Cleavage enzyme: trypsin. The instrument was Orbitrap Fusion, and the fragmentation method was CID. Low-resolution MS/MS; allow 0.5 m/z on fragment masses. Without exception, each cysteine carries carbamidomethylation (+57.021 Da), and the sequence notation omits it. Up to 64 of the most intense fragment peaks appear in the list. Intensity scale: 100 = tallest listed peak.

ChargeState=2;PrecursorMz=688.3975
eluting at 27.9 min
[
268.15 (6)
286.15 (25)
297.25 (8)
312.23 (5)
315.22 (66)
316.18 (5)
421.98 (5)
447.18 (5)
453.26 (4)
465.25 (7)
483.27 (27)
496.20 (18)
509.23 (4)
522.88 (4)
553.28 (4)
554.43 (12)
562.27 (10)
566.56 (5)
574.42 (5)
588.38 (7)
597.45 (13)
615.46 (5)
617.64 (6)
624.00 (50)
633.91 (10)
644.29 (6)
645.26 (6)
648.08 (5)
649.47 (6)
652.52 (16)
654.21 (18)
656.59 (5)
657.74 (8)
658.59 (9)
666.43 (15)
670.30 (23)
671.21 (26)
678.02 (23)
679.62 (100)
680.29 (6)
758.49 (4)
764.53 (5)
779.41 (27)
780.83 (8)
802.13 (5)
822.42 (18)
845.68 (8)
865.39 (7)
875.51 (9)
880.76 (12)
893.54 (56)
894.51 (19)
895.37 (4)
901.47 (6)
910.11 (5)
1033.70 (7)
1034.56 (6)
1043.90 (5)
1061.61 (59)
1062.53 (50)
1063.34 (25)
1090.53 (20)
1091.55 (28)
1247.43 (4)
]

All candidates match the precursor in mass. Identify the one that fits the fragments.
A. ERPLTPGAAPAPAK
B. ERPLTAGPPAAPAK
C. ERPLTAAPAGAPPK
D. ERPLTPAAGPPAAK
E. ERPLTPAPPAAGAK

A fits best.

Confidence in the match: 99%
Explained peaks: b2-H2O (268.15); b2 (286.15); y3-H2O (297.25); y3 (315.22); y5-H2O (465.25); y5 (483.27); b4 (496.20); y6 (554.43); b5 (597.45); y13++ (624.00); a6 (666.43); parent-H2O++ (679.62); y9 (779.41); b8 (822.42); b9-H2O (875.51); b9 (893.54); b9 M+1 (894.51); b11 (1061.61); b11 M+1 (1062.53); y12 (1090.53)